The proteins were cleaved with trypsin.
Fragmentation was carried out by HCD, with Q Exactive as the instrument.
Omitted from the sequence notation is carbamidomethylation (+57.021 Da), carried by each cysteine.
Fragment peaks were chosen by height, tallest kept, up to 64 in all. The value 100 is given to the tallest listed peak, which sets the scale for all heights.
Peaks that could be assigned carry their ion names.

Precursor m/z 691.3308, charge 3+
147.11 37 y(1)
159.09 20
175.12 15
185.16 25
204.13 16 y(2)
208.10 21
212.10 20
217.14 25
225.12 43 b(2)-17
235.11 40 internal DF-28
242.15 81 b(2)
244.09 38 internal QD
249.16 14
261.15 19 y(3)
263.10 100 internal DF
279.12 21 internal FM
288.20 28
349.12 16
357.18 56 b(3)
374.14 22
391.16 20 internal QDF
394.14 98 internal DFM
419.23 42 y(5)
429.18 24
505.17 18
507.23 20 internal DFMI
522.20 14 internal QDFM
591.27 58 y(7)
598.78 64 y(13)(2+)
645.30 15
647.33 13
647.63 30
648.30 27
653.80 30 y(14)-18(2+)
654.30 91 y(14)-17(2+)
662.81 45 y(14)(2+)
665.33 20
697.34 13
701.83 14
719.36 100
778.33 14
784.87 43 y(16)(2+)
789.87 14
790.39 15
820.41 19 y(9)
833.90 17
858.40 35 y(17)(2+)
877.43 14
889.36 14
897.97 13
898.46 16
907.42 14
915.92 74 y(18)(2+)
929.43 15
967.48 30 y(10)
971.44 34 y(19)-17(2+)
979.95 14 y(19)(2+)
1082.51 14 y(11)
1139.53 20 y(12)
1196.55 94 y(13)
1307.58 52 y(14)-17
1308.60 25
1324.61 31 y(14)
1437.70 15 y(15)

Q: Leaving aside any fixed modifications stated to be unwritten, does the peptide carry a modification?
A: No modification to report.

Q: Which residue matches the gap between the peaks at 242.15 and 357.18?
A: Between the peaks lies a gap of 115.03, matching aspartate (D), for which the residue mass is 115.03.

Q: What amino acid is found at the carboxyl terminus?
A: K, that is, lysine.

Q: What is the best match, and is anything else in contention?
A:
* IQDFMIQGGDFTKGDGTGGK | 0.99

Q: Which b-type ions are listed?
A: b2 and b3.

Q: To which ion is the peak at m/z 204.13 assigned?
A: It is y(2) at m/z 204.13: the last 2 residues (GK), charge 1+.